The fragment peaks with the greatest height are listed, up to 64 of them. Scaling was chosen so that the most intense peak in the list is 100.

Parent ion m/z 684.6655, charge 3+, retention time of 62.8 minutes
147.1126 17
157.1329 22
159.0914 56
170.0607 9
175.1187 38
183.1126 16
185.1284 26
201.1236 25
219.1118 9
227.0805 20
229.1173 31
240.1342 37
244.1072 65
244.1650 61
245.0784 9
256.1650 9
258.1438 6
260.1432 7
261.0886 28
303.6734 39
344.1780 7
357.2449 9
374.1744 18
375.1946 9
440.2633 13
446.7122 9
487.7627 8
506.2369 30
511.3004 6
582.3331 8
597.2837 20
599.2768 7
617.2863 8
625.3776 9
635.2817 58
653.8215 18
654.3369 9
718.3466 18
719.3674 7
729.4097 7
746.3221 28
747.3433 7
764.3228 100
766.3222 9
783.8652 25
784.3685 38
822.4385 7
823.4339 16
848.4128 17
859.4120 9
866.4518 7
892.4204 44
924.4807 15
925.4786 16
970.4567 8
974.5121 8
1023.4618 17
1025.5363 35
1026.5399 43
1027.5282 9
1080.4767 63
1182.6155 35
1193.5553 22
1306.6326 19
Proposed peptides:
1. LDEKMELLGMKEEMAER	99%
Mods: none
Theoretical neutral mass: 2050.9737 Da
Cleavages seen: 13 of 16
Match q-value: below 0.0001
Protein match: Fe-S cluster assembly ATPase SufC (sufC, A0AAX1K0V3)
Protein positions: 124-140
Stretches of unproven order: L1-D2, E3-K4, A15-E16
Fragment ions:
147.1126 17 ?
157.1329 22 ?
159.0914 56 ?
170.0607 9 ?
175.1187 38 y1
183.1126 16 ?
185.1284 26 ?
201.1236 25 a2
219.1118 9 ?
227.0805 20 ?
229.1173 31 b2
240.1342 37 int EK-H2O
244.1072 65 ?
244.1650 61 ?
245.0784 9 ?
256.1650 9 ?
258.1438 6 int EK
260.1432 7 int KM
261.0886 28 int ME
303.6734 39 ?
344.1780 7 ?
357.2449 9 ?
374.1744 18 int MEL
375.1946 9 y3
440.2633 13 ?
446.7122 9 y7++
487.7627 8 ?
506.2369 30 y4
511.3004 6 ?
582.3331 8 ?
597.2837 20 y10++
599.2768 7 b5-H2O
617.2863 8 b5
625.3776 9 ?
635.2817 58 y5
653.8215 18 y11++
654.3369 9 ?
718.3466 18 y12++
719.3674 7 ?
729.4097 7 ?
746.3221 28 y6-H2O
747.3433 7 ?
764.3228 100 y6
766.3222 9 ?
783.8652 25 y13++
784.3685 38 y13++ M+1
822.4385 7 ?
823.4339 16 ?
848.4128 17 ?
859.4120 9 b7
866.4518 7 ?
892.4204 44 y7
924.4807 15 ?
925.4786 16 ?
970.4567 8 ?
974.5121 8 ?
1023.4618 17 y8
1025.5363 35 ?
1026.5399 43 ?
1027.5282 9 ?
1080.4767 63 y9
1182.6155 35 ?
1193.5553 22 y10
1306.6326 19 y11

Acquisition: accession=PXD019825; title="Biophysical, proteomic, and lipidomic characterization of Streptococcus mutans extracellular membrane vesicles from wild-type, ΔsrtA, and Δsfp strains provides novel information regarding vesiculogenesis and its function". Origin (species): Streptococcus mutans serotype C. Sample details: material: cytoplasmic membrane; medium: Terleckyj defined medium; genotype: wild type. Peptides were generated by digestion with trypsin. Data acquired on Q Exactive HF.